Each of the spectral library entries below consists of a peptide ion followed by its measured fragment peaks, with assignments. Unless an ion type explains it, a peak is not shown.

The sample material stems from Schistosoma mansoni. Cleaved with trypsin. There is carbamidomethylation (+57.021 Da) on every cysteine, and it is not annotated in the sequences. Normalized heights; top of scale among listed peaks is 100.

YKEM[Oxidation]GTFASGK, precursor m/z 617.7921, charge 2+
[101.108, 3] <immonium K>
[102.055, 5] <immonium E>
[104.053, 3] <immonium M>
[120.081, 8] <immonium F>
[129.102, 100] <y1-H2O>
[130.086, 15] <y1-NH3>
[136.075, 17] <immonium Y>
[147.113, 25] <y1>
[204.134, 15] <y2>
[275.139, 2] <b2-NH3>
[291.166, 8] <y3>
[362.204, 5] <y4>
[421.208, 4] <b3>
[509.275, 4] <y5>
[536.262, 5] <y10 2+>
[667.342, 6] <y7>
[750.376, 6] <y8-CH4SO>
[814.367, 2] <y8>
[879.422, 9] <y9-CH4SO>
[943.421, 4] <y9>
Confidence in the match: very high, 99%